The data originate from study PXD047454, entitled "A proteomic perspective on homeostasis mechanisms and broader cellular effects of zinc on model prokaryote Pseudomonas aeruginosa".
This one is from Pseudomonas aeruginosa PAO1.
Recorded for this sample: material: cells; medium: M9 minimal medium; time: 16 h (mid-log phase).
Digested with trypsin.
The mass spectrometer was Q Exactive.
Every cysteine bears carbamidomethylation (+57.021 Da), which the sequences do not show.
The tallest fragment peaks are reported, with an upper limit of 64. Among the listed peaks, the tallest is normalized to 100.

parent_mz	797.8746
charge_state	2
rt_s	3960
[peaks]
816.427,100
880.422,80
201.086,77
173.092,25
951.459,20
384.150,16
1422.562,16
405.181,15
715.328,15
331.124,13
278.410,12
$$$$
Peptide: AELSENAPTM(+15.99)LQM(+15.99)K
Certainty: 60%
Other possibilities: something else [40%]
Observed mass: 1593.735 Da
Ions assigned: 173.092 a2, 201.086 b2, 331.124 int SEN, 405.181 y3-NH3, 715.328 b7, 816.427 y7-CH4SO, 880.422 y7, 951.459 y8